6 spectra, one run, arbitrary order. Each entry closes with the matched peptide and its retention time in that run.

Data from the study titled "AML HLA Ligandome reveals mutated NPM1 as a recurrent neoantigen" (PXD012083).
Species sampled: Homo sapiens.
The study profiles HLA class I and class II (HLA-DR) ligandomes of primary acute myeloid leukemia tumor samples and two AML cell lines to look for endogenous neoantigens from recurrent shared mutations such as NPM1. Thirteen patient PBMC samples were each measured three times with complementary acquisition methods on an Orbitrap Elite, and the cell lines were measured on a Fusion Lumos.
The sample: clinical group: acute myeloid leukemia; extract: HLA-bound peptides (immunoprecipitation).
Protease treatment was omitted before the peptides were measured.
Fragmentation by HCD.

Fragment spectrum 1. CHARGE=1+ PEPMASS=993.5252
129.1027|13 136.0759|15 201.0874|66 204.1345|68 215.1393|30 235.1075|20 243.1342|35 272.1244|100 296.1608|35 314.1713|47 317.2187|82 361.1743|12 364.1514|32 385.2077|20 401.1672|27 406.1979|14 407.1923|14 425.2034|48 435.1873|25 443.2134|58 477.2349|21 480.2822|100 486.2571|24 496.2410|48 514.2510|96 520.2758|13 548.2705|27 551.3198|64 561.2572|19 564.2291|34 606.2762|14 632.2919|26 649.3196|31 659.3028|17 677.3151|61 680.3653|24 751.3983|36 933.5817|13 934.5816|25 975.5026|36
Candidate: EIAEAYLGK
P(correct): 0.99
Interpreted peaks: y4 480.2822 | internal AEA 272.1244 | b5 514.2510 | y3 317.2187 | y2 204.1345 | internal AE 201.0874 | y5 551.3198 | b6 677.3151 | b4 443.2134 | b4-H2O 425.2034 | b5-H2O 496.2410 | b3 314.1713 | y7 751.3983 | b2 243.1342 | internal EAY 364.1514 | a6 649.3196 | a2 215.1393 | internal AEAY 435.1873 | y6 680.3653 | a5 486.2571 | internal EAYL 477.2349 | internal IAEA 385.2077 | internal AY 235.1075 | b6-H2O 659.3028 | Imm-Y 136.0759 | y1-H2O 129.1027
Elution time: 53.6 minutes

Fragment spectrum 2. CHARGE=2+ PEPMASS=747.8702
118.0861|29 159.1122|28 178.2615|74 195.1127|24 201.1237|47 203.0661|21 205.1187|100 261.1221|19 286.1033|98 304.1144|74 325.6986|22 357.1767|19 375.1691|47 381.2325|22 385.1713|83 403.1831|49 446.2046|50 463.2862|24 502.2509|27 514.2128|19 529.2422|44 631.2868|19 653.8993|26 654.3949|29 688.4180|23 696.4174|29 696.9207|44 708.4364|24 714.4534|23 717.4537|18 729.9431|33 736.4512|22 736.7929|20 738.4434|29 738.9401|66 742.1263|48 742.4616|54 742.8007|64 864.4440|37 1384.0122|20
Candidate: SDTVVEPYNATLSV
P(correct): 0.99
Interpreted peaks: y2 205.1187 | b3-H2O 286.1033 | b4-H2O 385.1713 | b3 304.1144 | internal PYNA 446.2046 | b4 403.1831 | internal PYN 375.1691 | y8 864.4440 | y1 118.0861 | b5 502.2509 | b2 203.0661 | b6 631.2868
Elution time: 80.2 minutes

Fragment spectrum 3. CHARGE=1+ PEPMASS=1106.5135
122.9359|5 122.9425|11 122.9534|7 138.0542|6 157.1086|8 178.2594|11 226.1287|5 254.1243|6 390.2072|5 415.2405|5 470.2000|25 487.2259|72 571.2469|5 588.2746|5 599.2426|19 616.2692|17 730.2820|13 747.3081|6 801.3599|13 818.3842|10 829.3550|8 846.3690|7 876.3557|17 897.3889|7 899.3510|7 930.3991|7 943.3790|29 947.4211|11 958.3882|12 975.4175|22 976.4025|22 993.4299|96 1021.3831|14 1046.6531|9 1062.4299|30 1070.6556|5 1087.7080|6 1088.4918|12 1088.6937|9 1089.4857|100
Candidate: RNTDEMVEL
P(correct): 0.99
Interpreted peaks: parent-NH3 1089.4857 | b4 487.2259 | b4-NH3 470.2000 | b8 975.4175 | b5-NH3 599.2426 | b5 616.2692 | b6-NH3 730.2820 | b8-NH3 958.3882 | a8 947.4211 | a7 818.3842 | b7-NH3 829.3550 | b7 846.3690 | b6 747.3081 | a5 588.2746
Elution time: 60.3 minutes

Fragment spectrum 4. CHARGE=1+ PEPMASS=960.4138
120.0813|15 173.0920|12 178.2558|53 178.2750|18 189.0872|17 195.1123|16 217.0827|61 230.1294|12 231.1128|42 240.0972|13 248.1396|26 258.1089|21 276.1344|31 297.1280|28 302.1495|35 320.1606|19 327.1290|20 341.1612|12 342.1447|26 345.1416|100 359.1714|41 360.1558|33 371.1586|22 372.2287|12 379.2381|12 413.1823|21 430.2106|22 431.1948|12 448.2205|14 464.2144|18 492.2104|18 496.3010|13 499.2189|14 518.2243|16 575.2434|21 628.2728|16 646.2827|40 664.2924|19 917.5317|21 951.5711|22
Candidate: SEQFTAMF
P(correct): 0.98
Interpreted peaks: b3 345.1416 | b2 217.0827 | b6-H2O 646.2827 | internal FTA-H2O 302.1495 | y2 297.1280 | b5-H2O 575.2434 | internal FTA 320.1606 | b6 664.2924 | b4 492.2104 | a4 464.2144 | a2 189.0872 | Imm-F 120.0813 | internal QFTA 448.2205
Elution time: 90.5 minutes

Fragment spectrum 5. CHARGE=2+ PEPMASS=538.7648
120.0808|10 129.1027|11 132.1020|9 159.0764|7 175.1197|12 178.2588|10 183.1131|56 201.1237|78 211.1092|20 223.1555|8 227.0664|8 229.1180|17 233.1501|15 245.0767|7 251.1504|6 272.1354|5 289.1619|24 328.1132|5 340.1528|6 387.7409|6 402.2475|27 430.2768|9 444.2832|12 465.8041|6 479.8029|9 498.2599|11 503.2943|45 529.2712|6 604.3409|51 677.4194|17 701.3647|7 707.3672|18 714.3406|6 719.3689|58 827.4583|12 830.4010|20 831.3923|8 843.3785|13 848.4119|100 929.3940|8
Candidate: EVEDTTLNR
P(correct): 0.99
Interpreted peaks: y7 848.4119 | a2 201.1237 | y6 719.3689 | y5 604.3409 | y4 503.2943 | y3 402.2475 | y2 289.1619 | y7-H2O 830.4010 | b2-H2O 211.1092 | b2 229.1180 | y1 175.1197 | y7-NH3 831.3923 | internal ED-H2O 227.0664 | internal ED 245.0767 | y6-H2O 701.3647 | b3-H2O 340.1528 | y2-NH3 272.1354
Elution time: 31.2 minutes

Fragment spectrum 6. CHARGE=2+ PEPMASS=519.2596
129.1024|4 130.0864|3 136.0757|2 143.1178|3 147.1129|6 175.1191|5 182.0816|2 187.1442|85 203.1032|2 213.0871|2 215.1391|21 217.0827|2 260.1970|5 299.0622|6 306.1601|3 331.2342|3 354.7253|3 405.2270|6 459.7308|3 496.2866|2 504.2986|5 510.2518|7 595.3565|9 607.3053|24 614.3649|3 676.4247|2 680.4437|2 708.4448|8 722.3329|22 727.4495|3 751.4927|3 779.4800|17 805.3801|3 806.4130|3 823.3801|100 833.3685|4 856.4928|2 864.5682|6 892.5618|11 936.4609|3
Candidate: TLTDCVVMR
P(correct): 0.99
Interpreted peaks: y7 823.3801 | a2 187.1442 | y5 607.3053 | y6 722.3329 | b2 215.1391 | parent-H2O++ 510.2518 | y3 405.2270 | y1 175.1191 | y4 504.2986 | y8-H2O++ 459.7308 | y2 306.1601 | y8 936.4609 | internal TD 217.0827
Elution time: 62.0 minutes